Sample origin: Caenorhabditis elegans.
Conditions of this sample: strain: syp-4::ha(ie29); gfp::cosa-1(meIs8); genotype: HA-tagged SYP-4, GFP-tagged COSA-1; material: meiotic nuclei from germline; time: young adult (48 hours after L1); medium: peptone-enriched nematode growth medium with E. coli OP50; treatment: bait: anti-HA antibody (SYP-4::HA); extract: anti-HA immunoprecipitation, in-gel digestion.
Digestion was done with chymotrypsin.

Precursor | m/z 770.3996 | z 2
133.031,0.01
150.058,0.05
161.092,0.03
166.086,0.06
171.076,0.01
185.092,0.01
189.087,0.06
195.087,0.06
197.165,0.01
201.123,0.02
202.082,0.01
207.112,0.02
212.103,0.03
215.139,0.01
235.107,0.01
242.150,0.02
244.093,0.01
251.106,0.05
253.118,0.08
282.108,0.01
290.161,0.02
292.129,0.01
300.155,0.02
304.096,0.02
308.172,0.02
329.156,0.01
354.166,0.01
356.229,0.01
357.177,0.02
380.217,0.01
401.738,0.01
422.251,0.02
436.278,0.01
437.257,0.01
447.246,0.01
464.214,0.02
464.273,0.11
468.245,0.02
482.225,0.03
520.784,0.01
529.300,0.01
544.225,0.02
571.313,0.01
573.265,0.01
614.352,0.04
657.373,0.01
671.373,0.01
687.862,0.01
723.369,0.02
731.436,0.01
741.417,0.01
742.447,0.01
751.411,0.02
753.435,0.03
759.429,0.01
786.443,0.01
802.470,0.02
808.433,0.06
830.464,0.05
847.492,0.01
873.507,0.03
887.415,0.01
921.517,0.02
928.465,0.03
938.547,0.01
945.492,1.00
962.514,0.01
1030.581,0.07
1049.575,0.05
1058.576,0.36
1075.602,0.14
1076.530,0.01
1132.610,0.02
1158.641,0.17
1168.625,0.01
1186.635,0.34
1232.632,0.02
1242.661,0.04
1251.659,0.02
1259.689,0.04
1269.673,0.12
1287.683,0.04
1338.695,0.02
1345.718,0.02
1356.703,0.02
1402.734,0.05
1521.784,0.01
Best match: HGLRPPTADLQTSF
Posterior probability: 0.99
Not ruled out: none
Calculated monoisotopic mass: 1538.7841 Da
Cleavages seen: 11 of 13
Protein match: Mitochondrial Ribosomal Protein, Small (mrps-30, O61818)
Species: Caenorhabditis elegans
Measured neutral mass: 1538.785 Da
Residues whose order the peaks leave open: P5-T7
Assigned peaks:
166.086	y1
253.118	y2
354.166	y3
482.225	y4
1076.530	y10
1232.632	y11
1345.718	y12
1402.734	y13
195.087	b2
308.172	b3
464.273	b4
759.429	b7
380.217	b7(2+)
830.464	b8
945.492	b9
1058.576	b10
1186.635	b11
1287.683	b12
687.862	b13(2+)
235.107	y2-18
464.214	y4-18
290.161	b3-18
447.246	b4-17
741.417	b7-18
928.465	b9-17
520.784	b10-18(2+)
1168.625	b11-18
1269.673	b12-18
1356.703	b13-18
436.278	a4
731.436	a7
802.470	a8
1030.581	a10
1158.641	a11
1259.689	a12
161.092	internal TS-28
171.076	internal TS-18
189.087	internal TS
242.150	internal LQ
300.155	internal ADL
357.177	internal DLQ